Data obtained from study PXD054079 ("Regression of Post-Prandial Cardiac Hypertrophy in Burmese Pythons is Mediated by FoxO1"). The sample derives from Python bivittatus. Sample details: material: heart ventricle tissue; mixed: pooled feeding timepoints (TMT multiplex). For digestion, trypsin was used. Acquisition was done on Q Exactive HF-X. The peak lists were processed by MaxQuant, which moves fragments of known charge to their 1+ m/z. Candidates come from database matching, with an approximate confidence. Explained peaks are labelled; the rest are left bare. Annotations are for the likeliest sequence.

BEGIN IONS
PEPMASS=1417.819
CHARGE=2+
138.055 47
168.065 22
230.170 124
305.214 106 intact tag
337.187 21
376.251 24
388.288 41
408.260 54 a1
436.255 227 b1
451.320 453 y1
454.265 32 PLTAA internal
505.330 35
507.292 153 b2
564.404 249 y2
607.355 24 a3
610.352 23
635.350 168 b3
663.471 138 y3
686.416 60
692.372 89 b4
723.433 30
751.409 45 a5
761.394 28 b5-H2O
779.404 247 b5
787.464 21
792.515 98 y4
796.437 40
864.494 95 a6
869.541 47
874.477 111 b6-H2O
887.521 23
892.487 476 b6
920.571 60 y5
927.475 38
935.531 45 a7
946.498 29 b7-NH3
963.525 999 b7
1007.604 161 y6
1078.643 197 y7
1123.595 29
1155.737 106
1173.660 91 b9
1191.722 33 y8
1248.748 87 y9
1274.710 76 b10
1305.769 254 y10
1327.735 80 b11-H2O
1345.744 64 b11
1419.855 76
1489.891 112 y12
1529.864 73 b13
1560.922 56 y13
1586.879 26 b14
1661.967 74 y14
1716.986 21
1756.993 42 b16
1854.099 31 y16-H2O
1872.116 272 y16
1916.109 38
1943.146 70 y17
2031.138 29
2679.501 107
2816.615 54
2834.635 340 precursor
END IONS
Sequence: (tmtpro)-MAQGSLAPLTAALGGIASQEVLK(tmtpro) - confident
Chemical formula: C113[13C]14H218N28[15N]4O37S; Monoisotopic mass: 2833.6232 Da; Share of listed intensity explained: 85%; Protein: Ubiquitin-like modifier-activating enzyme 6 (UBA6, A0A9F2KUC4); Taxon: Python bivittatus; Neutral mass: 2833.623 Da; Order not shown by the fragments: P8-L9, A12-L13